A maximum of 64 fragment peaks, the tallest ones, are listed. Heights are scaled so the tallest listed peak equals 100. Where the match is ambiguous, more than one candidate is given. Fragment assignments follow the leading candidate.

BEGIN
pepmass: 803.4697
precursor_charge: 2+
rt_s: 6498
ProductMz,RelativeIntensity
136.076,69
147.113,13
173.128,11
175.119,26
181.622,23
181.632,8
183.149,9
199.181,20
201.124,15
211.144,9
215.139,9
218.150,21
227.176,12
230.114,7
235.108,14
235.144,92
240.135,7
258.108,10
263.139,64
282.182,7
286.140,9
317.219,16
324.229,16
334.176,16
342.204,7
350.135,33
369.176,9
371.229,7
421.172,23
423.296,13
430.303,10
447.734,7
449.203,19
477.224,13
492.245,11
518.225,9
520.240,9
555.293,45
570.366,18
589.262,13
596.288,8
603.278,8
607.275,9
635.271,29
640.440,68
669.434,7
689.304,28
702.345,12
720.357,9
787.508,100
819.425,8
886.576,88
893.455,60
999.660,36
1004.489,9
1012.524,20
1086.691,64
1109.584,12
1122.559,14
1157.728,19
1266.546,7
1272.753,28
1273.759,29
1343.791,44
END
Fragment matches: 136.076 = Imm-Y | 147.113 = y(1) | 183.149 = int. PL-CO | 201.124 = y(2)-NH3 | 211.144 = int. PL | 218.150 = y(2) | 235.108 = int. YA | 235.144 = a(2) | 258.108 = int. ADA | 263.139 = b(2) | 317.219 = y(3) | 324.229 = int. PLL | 334.176 = b(3) | 350.135 = int. YAD | 371.229 = int. ASLV | 421.172 = int. YADA | 423.296 = int. PLLV | 430.303 = y(4) | 449.203 = b(4) | 492.245 = a(5) | 520.240 = b(5) | 570.366 = y(11)-H2O²⁺ | 589.262 = b(6)-H2O | 607.275 = b(6) | 640.440 = y(6) | 702.345 = b(7)-H2O | 720.357 = b(7) | 787.508 = y(7) | 819.425 = b(8) | 886.576 = y(8) | 999.660 = y(9) | 1086.691 = y(10) | 1157.728 = y(11) | 1272.753 = y(12) | 1273.759 = y(12) M+1 | 1343.791 = y(13)
Suggested sequence: VYADASLVFPLLVAK
Assignment confidence: 99%
Alternatives: none close
Modifications: none
Chemical formula: C78H124N16O20
Theoretical neutral mass: 1604.9178 Da
Intensity explained: 71%
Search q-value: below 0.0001
Source protein: Deoxyhypusine synthase (Dhps, G3HCV7)
Precursor neutral mass: 1604.925 Da
Order taken from the database: V1-Y2, P10-L11
Likely interfering peptide: LLDFGSLSNLQVTQPTVGMNFK [z=3] - 227.176 = b(2) | 342.204 = b(3) | 596.288 = y(5) | 893.455 = y(8) | 1122.559 = y(10)

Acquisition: The sample comes from Cricetulus griseus. The proteins were cleaved with trypsin. Acquisition: HCD on Orbitrap Eclipse.